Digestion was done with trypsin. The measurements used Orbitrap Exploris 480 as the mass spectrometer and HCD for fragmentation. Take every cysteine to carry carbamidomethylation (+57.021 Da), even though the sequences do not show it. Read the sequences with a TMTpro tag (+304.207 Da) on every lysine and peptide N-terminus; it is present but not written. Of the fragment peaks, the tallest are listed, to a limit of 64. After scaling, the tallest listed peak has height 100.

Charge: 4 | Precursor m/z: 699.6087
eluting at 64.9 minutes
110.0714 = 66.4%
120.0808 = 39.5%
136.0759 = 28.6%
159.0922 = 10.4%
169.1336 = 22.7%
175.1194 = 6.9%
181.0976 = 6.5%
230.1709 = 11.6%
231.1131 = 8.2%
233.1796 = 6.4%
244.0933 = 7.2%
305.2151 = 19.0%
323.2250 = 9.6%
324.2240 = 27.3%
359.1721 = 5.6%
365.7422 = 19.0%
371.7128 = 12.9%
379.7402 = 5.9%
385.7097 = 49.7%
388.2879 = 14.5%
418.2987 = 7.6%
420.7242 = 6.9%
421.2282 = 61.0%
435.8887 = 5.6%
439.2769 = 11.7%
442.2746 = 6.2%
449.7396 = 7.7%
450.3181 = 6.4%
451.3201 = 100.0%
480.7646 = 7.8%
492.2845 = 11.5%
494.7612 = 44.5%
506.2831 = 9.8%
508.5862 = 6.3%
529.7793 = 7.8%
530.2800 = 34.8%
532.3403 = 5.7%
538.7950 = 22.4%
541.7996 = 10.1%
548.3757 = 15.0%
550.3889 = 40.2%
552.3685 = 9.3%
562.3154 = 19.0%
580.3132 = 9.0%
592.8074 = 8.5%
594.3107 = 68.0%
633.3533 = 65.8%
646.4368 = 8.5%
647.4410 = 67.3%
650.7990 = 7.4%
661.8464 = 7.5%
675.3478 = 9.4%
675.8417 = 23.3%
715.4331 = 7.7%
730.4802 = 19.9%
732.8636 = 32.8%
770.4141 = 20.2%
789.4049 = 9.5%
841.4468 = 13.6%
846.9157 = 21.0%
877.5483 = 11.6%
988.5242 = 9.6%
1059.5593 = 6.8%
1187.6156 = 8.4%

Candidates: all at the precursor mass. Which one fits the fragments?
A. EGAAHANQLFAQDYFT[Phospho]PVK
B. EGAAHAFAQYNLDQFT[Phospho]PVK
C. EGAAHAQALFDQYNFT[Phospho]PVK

B, that is, EGAAHAFAQYNLDQFT[Phospho]PVK.

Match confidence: 0.99
Peaks accounted for:
y1 451.3201
y2 550.3889
y3 647.4410
y3²⁺ 324.2240
b3 562.3154
b4 633.3533
b5 770.4141
b5²⁺ 385.7097
b6 841.4468
b6²⁺ 421.2282
b7 988.5242
b7²⁺ 494.7612
b8 1059.5593
b8²⁺ 530.2800
b9 1187.6156
b9²⁺ 594.3107
b10²⁺ 675.8417
b11²⁺ 732.8636
b12²⁺ 789.4049
b13²⁺ 846.9157
y4-H3PO4 730.4802
y4-H3PO4²⁺ 365.7422
y5-H3PO4 877.5483
y5-H3PO4²⁺ 439.2769
internal DQ 244.0933
immonium H 110.0714
immonium F 120.0808
immonium Y 136.0759
whole tag 305.2151